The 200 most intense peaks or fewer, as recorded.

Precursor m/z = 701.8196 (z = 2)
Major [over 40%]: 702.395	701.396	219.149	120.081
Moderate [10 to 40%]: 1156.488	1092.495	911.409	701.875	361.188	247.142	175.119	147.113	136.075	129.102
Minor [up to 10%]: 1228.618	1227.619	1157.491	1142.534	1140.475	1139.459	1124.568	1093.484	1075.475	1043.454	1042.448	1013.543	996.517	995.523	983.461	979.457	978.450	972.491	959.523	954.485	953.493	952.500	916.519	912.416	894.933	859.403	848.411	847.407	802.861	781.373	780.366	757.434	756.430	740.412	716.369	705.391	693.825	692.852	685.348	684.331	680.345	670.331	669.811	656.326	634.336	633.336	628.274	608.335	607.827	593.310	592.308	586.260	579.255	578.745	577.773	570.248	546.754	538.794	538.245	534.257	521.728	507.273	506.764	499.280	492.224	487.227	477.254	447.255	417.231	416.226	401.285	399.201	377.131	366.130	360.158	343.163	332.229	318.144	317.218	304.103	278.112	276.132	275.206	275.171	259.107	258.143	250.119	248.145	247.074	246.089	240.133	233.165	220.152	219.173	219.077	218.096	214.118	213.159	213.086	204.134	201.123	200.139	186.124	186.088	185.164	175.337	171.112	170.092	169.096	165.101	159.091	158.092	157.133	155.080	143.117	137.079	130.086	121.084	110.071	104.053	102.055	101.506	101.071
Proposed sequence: FVNMMM(+15.99)WDGKK (0.98)
Modified residues: oxidation on M6 | Formula: C62H95N15O16S3 | Error: +0.2 ppm | Matched intensity: 43% | Bond coverage: 10 of 10 | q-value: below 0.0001 | Neutral mass: 1401.625 Da
Ion assignments: 147.11 is y1, 275.21 is y2, 332.23 is y3, 447.26 is y4, 633.34 is y5, 780.37 is y6, 911.41 is y7, 1042.45 is y8, 521.73 is y8(2+), 1156.49 is y9, 578.75 is y9(2+), 628.27 is y10(2+), 247.14 is b2, 361.19 is b3, 492.22 is b4, 129.10 is y1-18, 130.09 is y1-17, 716.37 is y6-64, 847.41 is y7-64, 978.45 is y8-64, 1092.50 is y9-64, 1139.46 is y9-17, 219.15 is a2, 186.12 is GK internal, 214.12 is VN internal, 218.10 is NM-28 internal, 246.09 is NM internal, 377.13 is NMM internal, 487.23 is WDGK internal, 104.05 is immonium M, 120.08 is immonium F, 159.09 is immonium W, 121.08 is immonium F 13C, 220.15 is a2 13C, 248.15 is b2 13C, 634.34 is y5 13C, 781.37 is y6 13C, 848.41 is y7-64 13C, 912.42 is y7 13C, 979.46 is y8-64 13C, 1043.45 is y8 13C, 1157.49 is y9 13C

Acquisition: Material from Maribacter sp. MAR_2009_72 was analysed. The sample: strain: MAR_2009_72 (DSM 29384); material: cells; medium: HaHa_100V with 0.3 g/L casamino acids; treatment: galactose; dose: 2 g/L; time: harvest at OD600 0.25. The enzyme used for digestion was trypsin. Instrument: Q Exactive HF (fragmentation by HCD).